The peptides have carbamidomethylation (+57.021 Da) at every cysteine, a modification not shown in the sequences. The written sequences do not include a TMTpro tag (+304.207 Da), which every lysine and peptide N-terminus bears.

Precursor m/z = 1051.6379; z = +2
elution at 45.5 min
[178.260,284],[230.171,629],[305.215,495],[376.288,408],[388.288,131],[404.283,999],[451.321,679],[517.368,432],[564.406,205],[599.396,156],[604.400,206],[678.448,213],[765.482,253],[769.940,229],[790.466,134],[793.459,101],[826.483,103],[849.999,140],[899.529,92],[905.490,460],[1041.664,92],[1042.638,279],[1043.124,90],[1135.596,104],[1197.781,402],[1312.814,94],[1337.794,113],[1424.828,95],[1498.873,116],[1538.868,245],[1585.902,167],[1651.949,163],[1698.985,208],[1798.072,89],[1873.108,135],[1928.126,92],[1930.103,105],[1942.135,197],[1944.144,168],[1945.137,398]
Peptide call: VLSGEDKSNIK
Confidence: secure
Calculated monoisotopic mass: 2101.2565 Da
Precursor error: +2.3 ppm
Matched intensity: 74%
Bonds covered: 9 of 10
Annotated peaks:
404.283	b1
451.321	y1
305.215	tag ion
905.490	b6
517.368	b2
376.288	a1
1197.781	y5
1042.638	precursor-18(2+)
765.482	y4
1538.868	b9
769.940	b9(2+)
678.448	y3
1698.985	y10
604.400	b3
564.406	y2
1585.902	y9
1651.949	b10
599.396	y5(2+)
849.999	y10(2+)
790.466	b5
1498.873	y8
1337.794	b7
826.483	b10(2+)
793.459	y9(2+)
1424.828	b8
1312.814	y6
1043.124	precursor-17(2+)

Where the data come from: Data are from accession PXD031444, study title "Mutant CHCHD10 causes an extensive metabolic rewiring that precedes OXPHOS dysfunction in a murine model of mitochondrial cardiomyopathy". The sample was taken from Mus musculus. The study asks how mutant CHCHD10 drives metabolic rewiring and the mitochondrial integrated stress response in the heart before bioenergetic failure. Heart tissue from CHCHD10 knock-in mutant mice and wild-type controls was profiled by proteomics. Recorded for this sample: material: heart. Enzymatic digestion was performed using trypsin. Peptides were fragmented with HCD and the spectra were recorded on Orbitrap Fusion Lumos.